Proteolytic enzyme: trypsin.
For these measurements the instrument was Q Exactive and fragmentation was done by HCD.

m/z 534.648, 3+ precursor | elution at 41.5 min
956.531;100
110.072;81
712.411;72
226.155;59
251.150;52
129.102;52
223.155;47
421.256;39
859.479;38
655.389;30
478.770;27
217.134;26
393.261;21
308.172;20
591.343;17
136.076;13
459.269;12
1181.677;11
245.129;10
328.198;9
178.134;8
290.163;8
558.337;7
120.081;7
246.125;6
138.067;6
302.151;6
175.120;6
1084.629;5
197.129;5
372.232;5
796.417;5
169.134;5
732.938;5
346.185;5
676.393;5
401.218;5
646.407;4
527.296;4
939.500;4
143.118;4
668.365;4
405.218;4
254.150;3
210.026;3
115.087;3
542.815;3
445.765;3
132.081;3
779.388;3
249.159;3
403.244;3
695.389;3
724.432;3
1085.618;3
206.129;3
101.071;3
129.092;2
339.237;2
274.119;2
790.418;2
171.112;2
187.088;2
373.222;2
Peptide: HLGIPKPFGPVINGR (0.99)
PTMs: none | Chemical formula: C75H120N22O17 | Calculated mass: 1600.9202 Da | Explained intensity: 86% | Backbone bonds with an ion: 13 of 14 | Protein: Protein-arginine deiminase type-4 (PADI4, Q9UM07) | Protein positions: 595-609 | Taxon: Homo sapiens | Residues the ladder does not order: N13-G14
Fragment ions: y1 +R 175.120 | y3 +NG 346.185 | y4 +I 459.269 | y5 +V 558.337 | y6 +P 655.389 | y6 2+ 328.198 | y7 +G 712.411 | y8 +F 859.479 | y9 +P 956.531 | y9 2+ 478.770 | y10 +K 1084.629 | y10 2+ 542.815 | y11 +P 1181.677 | y11 2+ 591.343 | y13 2+ +GI 676.393 | y14 2+ +L 732.938 | b2 +HL 251.150 | b3 +G 308.172 | b4 +I 421.256 | b6 +PK 646.407 | b7 2+ +P 372.232 | b8 2+ +F 445.765 | y7-NH3 695.389 | y9-NH3 939.500 | y14-NH3 2+ 724.432 | b3-H2O 290.163 | b4-H2O 403.244 | a2 223.155 | a4 393.261 | int LG-CO 143.118 | int PV-CO 169.134 | int LG 171.112 | int PV 197.129 | int PF-CO 217.134 | int PK 226.155 | int PF 245.129 | int GPV 254.150 | int PFG 302.151 | int IPK 339.237 | int KPF 373.222 | int FGPV 401.218 | int PKPFG 527.296 | H immonium 110.072 | F immonium 120.081